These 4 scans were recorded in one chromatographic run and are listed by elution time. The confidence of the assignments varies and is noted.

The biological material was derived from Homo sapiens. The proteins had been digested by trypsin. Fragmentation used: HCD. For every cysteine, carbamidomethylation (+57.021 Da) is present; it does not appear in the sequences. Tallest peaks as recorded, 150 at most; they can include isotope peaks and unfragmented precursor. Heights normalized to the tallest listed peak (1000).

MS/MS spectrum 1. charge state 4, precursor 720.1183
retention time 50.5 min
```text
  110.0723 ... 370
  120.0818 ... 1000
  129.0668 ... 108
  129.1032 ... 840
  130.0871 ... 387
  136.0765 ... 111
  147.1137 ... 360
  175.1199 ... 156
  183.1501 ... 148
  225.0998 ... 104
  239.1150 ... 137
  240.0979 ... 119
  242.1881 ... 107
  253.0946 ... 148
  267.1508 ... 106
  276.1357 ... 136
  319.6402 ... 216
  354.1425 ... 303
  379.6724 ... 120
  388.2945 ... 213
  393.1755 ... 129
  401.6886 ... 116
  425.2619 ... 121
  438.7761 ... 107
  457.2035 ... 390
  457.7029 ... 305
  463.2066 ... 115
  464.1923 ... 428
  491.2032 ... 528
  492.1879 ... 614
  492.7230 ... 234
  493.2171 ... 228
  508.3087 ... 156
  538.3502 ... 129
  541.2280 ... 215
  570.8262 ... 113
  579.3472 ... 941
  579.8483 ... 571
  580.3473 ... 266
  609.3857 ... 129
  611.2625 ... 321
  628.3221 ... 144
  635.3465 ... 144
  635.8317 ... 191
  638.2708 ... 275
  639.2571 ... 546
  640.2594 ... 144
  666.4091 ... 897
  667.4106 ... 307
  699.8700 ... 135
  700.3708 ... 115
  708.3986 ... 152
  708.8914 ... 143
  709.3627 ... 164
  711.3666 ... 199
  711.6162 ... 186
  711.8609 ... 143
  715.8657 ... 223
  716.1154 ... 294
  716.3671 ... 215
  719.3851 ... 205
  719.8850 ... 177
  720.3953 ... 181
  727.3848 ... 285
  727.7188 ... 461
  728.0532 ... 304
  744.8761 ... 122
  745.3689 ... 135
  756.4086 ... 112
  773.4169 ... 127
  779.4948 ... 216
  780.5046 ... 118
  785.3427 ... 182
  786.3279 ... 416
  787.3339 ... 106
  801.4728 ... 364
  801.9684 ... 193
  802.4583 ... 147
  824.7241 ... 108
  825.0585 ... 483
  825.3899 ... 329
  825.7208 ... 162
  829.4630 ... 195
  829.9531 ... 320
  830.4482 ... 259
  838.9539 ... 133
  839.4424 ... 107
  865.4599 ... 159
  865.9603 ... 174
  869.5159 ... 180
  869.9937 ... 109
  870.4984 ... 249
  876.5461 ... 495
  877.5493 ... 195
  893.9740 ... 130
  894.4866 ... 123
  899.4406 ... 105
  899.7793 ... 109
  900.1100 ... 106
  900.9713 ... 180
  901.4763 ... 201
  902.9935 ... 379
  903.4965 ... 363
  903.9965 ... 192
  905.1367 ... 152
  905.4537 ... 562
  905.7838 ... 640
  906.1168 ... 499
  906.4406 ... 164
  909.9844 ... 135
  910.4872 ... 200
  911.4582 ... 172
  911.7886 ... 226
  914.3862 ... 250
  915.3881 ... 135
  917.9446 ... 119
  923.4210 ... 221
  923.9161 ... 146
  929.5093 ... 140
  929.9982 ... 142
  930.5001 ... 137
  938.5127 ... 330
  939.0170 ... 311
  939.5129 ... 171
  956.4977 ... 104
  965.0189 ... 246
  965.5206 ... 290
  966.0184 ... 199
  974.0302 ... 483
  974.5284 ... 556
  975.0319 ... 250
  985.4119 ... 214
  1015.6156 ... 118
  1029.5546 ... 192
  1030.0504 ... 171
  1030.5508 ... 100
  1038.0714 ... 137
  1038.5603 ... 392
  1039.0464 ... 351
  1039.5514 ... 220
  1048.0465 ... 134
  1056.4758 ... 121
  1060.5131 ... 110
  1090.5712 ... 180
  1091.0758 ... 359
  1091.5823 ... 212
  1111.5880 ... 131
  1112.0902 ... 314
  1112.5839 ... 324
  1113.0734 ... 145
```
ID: QQDHFFQAAFLEERDAWVRDIKK
Probability: 90%
Bond coverage: 10 of 22 | Source protein: Pleckstrin (PLEK, P08567)
Fragment assignments:
- imm. H, 110.0723
- imm. F, 120.0818
- y1-H2O, 129.1032
- y1-NH3, 130.0871
- y1, 147.1137
- int(DH-CO), 225.0998
- b2-H2O, 239.1150
- b2-NH3, 240.0979
- int(IK), 242.1881
- int(DH), 253.0946
- int(FQ), 276.1357
- b5-H2O++, 319.6402
- b3-H2O, 354.1425
- y3, 388.2945
- b6-H2O++, 393.1755
- b7-H2O++, 457.2035
- b7-H2O++ 13C, 457.7029
- b4-H2O, 491.2032
- b4-NH3, 492.1879
- b8-H2O++, 492.7230
- b8-NH3++, 493.2171
- y8++, 508.3087
- b5-H2O, 638.2708
- b5-NH3, 639.2571
- b5-NH3 13C, 640.2594
- y11++, 708.3986
- parent-NH3++++, 715.8657
- parent-NH3++++ 13C, 716.1154
- parent-NH3++++ 13C2, 716.3671
- b6-H2O, 785.3427
- b6-NH3, 786.3279
- b6-NH3 13C, 787.3339
- y13++, 829.4630
- y14-NH3++, 894.4866
- y14++, 902.9935
- y14++ 13C, 903.4965
- y14++ 13C2, 903.9965
- b7-NH3, 914.3862
- b7-NH3 13C, 915.3881
- b15-NH3++, 923.4210
- b15-NH3++ 13C, 923.9161
- y15-H2O++, 929.5093
- y15-NH3++, 929.9982
- y15-NH3++ 13C, 930.5001
- y15++, 938.5127
- y15++ 13C, 939.0170
- y15++ 13C2, 939.5129
- y16-H2O++, 965.0189
- y16-H2O++ 13C, 965.5206
- y16-H2O++ 13C2, 966.0184
- y16++, 974.0302
- y16++ 13C, 974.5284
- y16++ 13C2, 975.0319
- b8-NH3, 985.4119
- y8, 1015.6156
- y17-NH3++, 1029.5546
- y17-NH3++ 13C, 1030.0504
- y17-NH3++ 13C2, 1030.5508
- y17++, 1038.0714
- y18++, 1111.5880
- y18++ 13C, 1112.0902
- y18++ 13C2, 1112.5839

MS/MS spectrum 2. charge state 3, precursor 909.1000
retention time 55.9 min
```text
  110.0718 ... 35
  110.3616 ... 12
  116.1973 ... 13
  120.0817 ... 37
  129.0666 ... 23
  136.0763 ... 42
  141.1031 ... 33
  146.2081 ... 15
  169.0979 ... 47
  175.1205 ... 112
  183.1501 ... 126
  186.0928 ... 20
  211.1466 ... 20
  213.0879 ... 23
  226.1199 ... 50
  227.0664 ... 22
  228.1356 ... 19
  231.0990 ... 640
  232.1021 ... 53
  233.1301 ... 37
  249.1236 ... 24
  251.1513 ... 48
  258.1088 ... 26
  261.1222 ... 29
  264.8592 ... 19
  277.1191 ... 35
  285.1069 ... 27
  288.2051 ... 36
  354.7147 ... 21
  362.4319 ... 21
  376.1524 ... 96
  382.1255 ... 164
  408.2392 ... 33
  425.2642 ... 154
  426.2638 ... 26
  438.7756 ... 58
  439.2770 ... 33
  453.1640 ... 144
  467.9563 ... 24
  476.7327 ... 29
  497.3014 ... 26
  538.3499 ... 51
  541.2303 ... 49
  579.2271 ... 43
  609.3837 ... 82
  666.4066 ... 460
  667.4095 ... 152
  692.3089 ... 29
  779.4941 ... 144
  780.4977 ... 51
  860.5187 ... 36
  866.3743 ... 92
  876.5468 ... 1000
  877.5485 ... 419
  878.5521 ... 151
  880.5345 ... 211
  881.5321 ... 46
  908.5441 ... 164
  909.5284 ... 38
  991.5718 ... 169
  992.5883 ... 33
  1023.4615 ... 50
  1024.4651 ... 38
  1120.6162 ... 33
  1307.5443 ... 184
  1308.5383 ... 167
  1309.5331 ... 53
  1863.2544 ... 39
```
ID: (ac)-EDPAYLHYYDPAGAEDPLGAIHLR
Probability: 90%
Bond coverage: 10 of 23 | Source protein: Pleckstrin (PLEK, P08567)
Fragment assignments:
- imm. H, 110.0718
- int(AG), 129.0666
- imm. Y, 136.0763
- int(PA-CO), 141.1031
- int(PA), 169.0979
- y1, 175.1205
- int(PL-CO), 183.1501
- int(PL), 211.1466
- int(DP), 213.0879
- int(PAG), 226.1199
- int(LH), 251.1513
- int(GAE), 258.1088
- y2, 288.2051
- int(YDP), 376.1524
- y3-NH3, 408.2392
- y3, 425.2642
- y3 13C, 426.2638
- y8++, 438.7756
- y8++ 13C, 439.2770
- y4, 538.3499
- int(PAGAED), 541.2303
- int(HYYD), 579.2271
- y5, 609.3837
- y6, 666.4066
- y6 13C, 667.4095
- y7, 779.4941
- y7 13C, 780.4977
- y8, 876.5468
- y8 13C, 877.5485
- y8 13C2, 878.5521
- y9, 991.5718
- y10, 1120.6162

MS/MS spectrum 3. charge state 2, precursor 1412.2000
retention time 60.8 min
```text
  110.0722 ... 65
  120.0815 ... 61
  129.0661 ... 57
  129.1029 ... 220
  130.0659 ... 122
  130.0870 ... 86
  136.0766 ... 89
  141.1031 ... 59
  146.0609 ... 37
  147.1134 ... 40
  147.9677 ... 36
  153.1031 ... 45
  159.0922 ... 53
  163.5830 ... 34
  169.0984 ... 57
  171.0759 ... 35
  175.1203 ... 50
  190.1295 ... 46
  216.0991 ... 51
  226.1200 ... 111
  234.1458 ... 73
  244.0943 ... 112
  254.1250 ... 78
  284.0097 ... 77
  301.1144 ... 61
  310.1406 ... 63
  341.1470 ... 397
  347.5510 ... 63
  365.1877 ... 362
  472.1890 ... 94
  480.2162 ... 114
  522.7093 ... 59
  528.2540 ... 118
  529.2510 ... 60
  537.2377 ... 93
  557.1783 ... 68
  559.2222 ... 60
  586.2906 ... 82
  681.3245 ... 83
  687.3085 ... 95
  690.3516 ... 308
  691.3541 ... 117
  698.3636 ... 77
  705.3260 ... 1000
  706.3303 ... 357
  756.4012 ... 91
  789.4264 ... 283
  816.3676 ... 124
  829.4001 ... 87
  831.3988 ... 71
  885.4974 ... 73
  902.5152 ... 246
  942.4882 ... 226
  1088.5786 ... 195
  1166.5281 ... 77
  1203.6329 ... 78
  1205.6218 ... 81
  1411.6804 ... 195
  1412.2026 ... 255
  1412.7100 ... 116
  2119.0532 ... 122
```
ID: NRQEGLMIASSLLN(deam)EGYLQPAGDMSK
Probability: 40%
Other candidates: NRQEGLMIASSLLNEGYLQ(deam)PAGDMSK (30%); NRQEGLMIASSLLNEGYLQPAGDMSK selected as M+1 (20%)
Source protein: Pleckstrin (PLEK, P08567)
Fragment assignments under the best match:
- int(AG), 129.0661
- y1-H2O, 129.1029
- y1-NH3, 130.0870
- imm. Y, 136.0766
- int(PA-CO), 141.1031
- y1, 147.1134
- int(PA), 169.0984
- int(QP), 226.1200
- y2, 234.1458
- int(AGD), 244.0943
- b2-NH3, 254.1250
- int(PAGD), 341.1470
- y3, 365.1877
- int(PAGDM), 472.1890
- y4, 480.2162
- b4, 528.2540
- y5, 537.2377
- int(PAGDMS), 559.2222
- b6-NH3, 681.3245
- y7-H2O, 687.3085
- b6, 698.3636
- y7, 705.3260
- y7 13C, 706.3303
- y8-NH3, 816.3676
- b7, 829.4001
- b8, 942.4882
- b19, 2119.0532

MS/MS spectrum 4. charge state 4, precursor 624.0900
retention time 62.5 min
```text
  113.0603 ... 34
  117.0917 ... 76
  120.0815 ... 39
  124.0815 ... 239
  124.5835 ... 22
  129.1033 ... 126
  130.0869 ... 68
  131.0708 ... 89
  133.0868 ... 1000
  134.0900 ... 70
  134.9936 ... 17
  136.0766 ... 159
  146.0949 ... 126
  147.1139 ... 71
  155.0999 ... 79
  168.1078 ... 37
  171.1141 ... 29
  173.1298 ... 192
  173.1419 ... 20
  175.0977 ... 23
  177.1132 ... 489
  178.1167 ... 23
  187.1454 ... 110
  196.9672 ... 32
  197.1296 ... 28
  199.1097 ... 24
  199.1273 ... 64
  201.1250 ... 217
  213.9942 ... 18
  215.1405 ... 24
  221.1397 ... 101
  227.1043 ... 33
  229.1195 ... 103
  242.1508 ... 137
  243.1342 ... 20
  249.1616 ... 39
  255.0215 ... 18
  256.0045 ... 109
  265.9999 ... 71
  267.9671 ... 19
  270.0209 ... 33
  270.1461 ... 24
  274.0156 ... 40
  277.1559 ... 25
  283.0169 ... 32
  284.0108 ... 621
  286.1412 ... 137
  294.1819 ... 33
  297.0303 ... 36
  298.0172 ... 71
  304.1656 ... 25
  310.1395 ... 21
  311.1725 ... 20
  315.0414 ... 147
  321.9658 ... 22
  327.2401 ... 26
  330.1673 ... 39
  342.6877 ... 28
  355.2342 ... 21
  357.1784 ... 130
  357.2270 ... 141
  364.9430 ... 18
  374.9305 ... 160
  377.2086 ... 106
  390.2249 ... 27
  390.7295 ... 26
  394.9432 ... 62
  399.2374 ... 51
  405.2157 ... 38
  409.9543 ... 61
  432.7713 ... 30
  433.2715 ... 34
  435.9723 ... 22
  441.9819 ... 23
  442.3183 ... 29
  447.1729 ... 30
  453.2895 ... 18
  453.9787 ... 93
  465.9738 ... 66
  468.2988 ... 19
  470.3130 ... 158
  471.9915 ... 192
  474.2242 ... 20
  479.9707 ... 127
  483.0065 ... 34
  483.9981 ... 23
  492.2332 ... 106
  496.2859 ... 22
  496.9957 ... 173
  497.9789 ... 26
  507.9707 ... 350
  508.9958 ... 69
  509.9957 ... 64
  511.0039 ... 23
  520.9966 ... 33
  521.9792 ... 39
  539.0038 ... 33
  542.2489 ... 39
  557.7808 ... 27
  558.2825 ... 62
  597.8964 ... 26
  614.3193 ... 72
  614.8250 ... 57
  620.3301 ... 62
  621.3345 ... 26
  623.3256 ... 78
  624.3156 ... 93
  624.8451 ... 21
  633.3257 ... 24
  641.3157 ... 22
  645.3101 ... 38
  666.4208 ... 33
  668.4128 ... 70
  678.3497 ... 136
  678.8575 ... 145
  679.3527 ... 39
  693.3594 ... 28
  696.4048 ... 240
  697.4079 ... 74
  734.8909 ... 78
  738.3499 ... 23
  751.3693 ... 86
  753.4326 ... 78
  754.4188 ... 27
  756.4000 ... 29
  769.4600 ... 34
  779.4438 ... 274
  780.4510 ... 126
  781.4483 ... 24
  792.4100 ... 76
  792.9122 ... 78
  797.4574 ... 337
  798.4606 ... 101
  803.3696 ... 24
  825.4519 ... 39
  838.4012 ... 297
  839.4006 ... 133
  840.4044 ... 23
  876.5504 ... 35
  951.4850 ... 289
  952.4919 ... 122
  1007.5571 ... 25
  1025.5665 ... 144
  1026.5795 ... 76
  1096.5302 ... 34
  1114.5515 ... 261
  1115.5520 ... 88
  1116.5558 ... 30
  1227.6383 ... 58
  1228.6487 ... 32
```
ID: SIRLPETIDLGALYLSMKDTEK
Probability: 99%
Bond coverage: 17 of 21 | Source protein: Pleckstrin (PLEK, P08567)
Fragment assignments:
- y1-H2O, 129.1033
- y1-NH3, 130.0869
- imm. Y, 136.0766
- y1, 147.1139
- a2, 173.1298
- b2, 201.1250
- int(LGA), 242.1508
- int(DLG), 286.1412
- int(TID), 330.1673
- int(LGAL), 355.2342
- int(DLGA), 357.1784
- b3, 357.2270
- y3, 377.2086
- b7-H2O++, 390.2249
- b7-H2O++ 13C, 390.7295
- b7++, 399.2374
- int(GALY), 405.2157
- a4, 442.3183
- b4-NH3, 453.2895
- b4, 470.3130
- y4-H2O, 474.2242
- y4, 492.2332
- y9++, 557.7808
- y10++, 614.3193
- y10++ 13C, 614.8250
- y5, 620.3301
- y5 13C, 621.3345
- a6, 668.4128
- y12++, 678.3497
- y12++ 13C, 678.8575
- b6, 696.4048
- b6 13C, 697.4079
- y13++, 734.8909
- y6, 751.3693
- a7, 769.4600
- b7-H2O, 779.4438
- b7-H2O 13C, 780.4510
- b7-H2O 13C2, 781.4483
- y14++, 792.4100
- y14++ 13C, 792.9122
- b7, 797.4574
- b7 13C, 798.4606
- y7, 838.4012
- y7 13C, 839.4006
- y7 13C2, 840.4044
- y8, 951.4850
- y8 13C, 952.4919
- b9-H2O, 1007.5571
- b9, 1025.5665
- y9-H2O, 1096.5302
- y9, 1114.5515
- y9 13C, 1115.5520
- y9 13C2, 1116.5558
- y10, 1227.6383
- y10 13C, 1228.6487